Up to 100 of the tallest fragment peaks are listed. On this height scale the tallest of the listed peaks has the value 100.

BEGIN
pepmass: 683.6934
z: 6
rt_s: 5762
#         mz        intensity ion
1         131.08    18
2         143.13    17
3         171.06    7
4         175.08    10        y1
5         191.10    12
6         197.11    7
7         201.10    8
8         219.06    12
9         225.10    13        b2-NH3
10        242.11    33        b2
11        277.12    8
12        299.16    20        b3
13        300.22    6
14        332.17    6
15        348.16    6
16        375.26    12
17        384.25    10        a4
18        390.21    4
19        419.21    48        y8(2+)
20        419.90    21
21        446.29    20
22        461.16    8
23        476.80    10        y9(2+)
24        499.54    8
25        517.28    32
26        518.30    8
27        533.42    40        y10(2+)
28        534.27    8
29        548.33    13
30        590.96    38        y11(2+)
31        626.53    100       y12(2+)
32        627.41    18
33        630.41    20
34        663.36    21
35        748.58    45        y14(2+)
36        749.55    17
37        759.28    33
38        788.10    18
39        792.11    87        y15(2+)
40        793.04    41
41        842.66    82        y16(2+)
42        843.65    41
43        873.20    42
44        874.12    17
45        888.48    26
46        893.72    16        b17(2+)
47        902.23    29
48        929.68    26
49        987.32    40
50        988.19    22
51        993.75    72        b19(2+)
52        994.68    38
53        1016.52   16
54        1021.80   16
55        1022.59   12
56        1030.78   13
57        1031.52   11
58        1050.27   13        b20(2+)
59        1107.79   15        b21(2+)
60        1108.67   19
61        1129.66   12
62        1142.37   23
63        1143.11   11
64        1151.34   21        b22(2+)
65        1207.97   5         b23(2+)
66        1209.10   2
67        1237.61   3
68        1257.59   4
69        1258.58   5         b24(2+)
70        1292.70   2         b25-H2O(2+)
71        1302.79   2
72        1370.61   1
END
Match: LQGLPPDRGIIRPGSLDAEIDSLTSMLADLDGGRSHAPR
Conf.: 90%
Not ruled out: none in contention
Precursor mass error: +1.1 ppm; Matched intensity: 45%; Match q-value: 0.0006; Source protein: Thyroid receptor-interacting protein 6 (Trip6, Q9Z1Y4); Position in protein: 78-116; Taxon: Mus musculus; Observed mass: 4096.117 Da

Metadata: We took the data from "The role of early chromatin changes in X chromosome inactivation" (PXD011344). Organism of origin: Mus musculus. Sample details: strain: TX1072 female embryonic stem cell line or derived clone; material: embryonic stem cell nuclear extract; extract: anti-FLAG immunoprecipitation, on-bead digest. Peptides were produced with trypsin as the protease. The mass spectrometer used was Orbitrap Fusion, with HCD as the fragmentation method. Fragment m/z values are accurate only to about 0.5.